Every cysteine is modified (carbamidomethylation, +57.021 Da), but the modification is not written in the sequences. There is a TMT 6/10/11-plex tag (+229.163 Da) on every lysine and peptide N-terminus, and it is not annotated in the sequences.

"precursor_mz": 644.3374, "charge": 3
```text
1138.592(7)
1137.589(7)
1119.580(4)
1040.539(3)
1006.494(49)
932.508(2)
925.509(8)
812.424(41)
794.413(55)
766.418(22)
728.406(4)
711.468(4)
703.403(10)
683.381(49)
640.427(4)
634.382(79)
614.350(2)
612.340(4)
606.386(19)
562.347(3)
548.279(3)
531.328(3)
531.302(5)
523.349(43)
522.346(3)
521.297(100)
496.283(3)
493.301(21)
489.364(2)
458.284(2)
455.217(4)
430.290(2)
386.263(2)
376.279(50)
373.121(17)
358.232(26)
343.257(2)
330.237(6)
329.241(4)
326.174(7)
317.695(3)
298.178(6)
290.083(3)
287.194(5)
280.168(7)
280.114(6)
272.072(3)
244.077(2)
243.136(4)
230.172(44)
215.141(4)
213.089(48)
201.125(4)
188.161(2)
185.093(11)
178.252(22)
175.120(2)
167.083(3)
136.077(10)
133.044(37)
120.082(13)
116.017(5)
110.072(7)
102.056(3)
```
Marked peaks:
376.279  y1 +K
523.349  y2 +F
683.381  y3 +C
812.424  y4 +E
925.509  y5 +I
1040.539  y6 +D
1137.589  y7 +P
287.194  b1 +G
358.232  b2 +A
521.297  b3 +Y
634.382  b4 +I
794.413  b5 +C
1006.494  b7 +PD
1119.580  b8 +I
330.237  a2
493.301  a3
606.386  a4
766.418  a5
185.093  PD-CO internal
213.089  PD internal
215.141  IE-CO internal
243.136  IE internal
272.072  EC-H2O internal
290.083  EC internal
326.174  PDI internal
373.121  CPD internal
455.217  PDIE internal
102.056  immonium E
120.082  immonium F
133.044  immonium C(cam)
136.077  immonium Y
230.172  intact tag
1138.592  y7 iso1
Putative IDs:
- GAYICPDIECFK, probability 99%
Modified residues: only the fixed ones
Precursor error: +8.8 ppm
Explained intensity: 86%
Bonds covered: 11 of 11
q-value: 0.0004
Protein match: YlxR domain-containing protein (Dhaf_3678, B8FR08)
Position in protein: 46-57
Organism: Desulfitobacterium hafniense
Precursor neutral mass: 1929.990 Da
Order not fixed by the main ion series: none

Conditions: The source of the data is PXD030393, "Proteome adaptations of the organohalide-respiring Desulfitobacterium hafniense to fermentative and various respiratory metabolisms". Organism: Desulfitobacterium hafniense DCB-2. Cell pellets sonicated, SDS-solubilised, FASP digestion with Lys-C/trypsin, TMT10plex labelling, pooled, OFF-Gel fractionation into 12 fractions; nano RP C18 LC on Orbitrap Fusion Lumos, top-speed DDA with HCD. Sample conditions: strain: DCB-2; material: cells; extract: OFF-Gel peptide fraction; fraction: 02. The digesting enzyme was trypsin. MS/MS on Orbitrap Fusion Lumos, fragmentation by HCD.